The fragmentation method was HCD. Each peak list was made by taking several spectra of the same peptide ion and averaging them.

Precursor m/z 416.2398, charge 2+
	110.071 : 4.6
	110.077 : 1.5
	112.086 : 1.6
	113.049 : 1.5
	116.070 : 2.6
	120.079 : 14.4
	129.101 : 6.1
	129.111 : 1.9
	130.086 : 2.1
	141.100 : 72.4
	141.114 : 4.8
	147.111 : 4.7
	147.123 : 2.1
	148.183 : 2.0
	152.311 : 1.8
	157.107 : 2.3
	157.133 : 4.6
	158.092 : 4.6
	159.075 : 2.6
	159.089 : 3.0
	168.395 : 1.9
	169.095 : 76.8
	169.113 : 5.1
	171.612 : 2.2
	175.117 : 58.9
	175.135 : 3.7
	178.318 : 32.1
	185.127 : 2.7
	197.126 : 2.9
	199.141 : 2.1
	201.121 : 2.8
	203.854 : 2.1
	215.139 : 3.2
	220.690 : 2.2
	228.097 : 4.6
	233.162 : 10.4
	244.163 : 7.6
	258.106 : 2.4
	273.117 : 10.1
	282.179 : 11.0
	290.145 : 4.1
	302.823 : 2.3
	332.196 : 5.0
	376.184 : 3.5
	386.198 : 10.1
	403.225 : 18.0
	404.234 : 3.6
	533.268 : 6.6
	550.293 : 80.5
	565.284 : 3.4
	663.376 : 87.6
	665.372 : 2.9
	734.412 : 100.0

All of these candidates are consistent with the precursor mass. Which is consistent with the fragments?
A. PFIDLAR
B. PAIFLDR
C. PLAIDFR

B - PAIFLDR.

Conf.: high
Annotation: 734.41 = y6; 663.38 = y5; 550.29 = y4; 169.10 = b2; 141.10 = a2; 175.12 = y1; 403.23 = y3; 120.08 = imm(F); 282.18 = b3; 273.12 = y2-NH3; 386.20 = y3-NH3; 533.27 = y4-NH3; 332.20 = y5^2; 158.09 = y1-NH3; 157.13 = AI-CO internal; 290.15 = y2; 404.23 = y3+i; 376.18 = FLD internal; 185.13 = AI internal; 157.11 = y1-H2O; 129.11 = imm(R); 112.09 = imm(R-NH3)